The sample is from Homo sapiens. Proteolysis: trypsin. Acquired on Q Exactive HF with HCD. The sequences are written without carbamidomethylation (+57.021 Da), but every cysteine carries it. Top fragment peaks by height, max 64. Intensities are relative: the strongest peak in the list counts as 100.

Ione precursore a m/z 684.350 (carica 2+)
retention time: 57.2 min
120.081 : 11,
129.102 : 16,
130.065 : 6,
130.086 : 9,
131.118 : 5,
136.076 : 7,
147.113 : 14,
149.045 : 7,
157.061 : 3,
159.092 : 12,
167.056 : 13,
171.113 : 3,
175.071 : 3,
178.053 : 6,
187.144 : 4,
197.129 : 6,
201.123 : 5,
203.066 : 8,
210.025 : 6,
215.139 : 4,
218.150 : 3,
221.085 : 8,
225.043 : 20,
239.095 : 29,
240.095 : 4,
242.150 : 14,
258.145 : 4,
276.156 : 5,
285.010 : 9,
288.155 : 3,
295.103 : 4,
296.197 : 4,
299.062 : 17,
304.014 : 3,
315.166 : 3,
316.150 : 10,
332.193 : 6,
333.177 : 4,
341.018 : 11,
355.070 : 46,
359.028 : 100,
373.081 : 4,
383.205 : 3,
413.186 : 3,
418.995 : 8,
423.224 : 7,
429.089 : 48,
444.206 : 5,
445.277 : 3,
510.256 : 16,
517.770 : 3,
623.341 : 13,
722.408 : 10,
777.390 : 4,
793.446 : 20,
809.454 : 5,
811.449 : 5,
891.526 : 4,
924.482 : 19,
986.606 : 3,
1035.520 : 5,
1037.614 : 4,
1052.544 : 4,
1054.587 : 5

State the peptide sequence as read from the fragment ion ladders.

The precursor at m/z 684.350 with charge 2+ has a neutral mass of 1366.685 Da.

Starting from water plus a proton (19.018), the y series reads from the C-terminus:
y1 147.113: +128.095 = K
y2 276.156: +129.043 = E
y3 423.224: +147.068 = F
y4 510.256: +87.032 = S
y5 623.341: +113.085 = L/I
y6 722.408: +99.067 = V
y7 793.446: +71.038 = A
y8 924.482: +131.036 = M
y9 1052.544: +128.062 = Q
Remaining mass between the last y ion and MH+: 315.15 = a gap of unknown composition

Start at 1.007 (a proton) and follow the b series from the N-terminus:
b2 203.066: +202.059 = maybe A + M, or D + S; order not shown
b3 316.150: +113.084 = L/I
b4 444.206: +128.056 = Q

The steps fix (202.059 Da)LQMAVLSFEK, where a mass stands for residues that they leave open. L stands for leucine or isoleucine, which have the same mass.

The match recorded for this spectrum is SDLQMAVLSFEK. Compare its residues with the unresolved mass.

202.059: SD, 202.059 by calculation
Calculated mass 1366.680 Da; observed 1366.685 Da.

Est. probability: 0.99
Identified fragments: 120.08 immonium F | 129.10 y1-H2O | 130.09 y1-NH3 | 147.11 y1 | 175.07 a2 | 203.07 b2 | 258.15 y2-H2O | 276.16 y2 | 288.16 a3 | 316.15 b3 | 423.22 y3 | 444.21 b4 | 510.26 y4 | 517.77 y9-H2O²⁺ | 623.34 y5 | 722.41 y6 | 793.45 y7 | 924.48 y8 | 1035.52 y9-NH3 | 1052.54 y9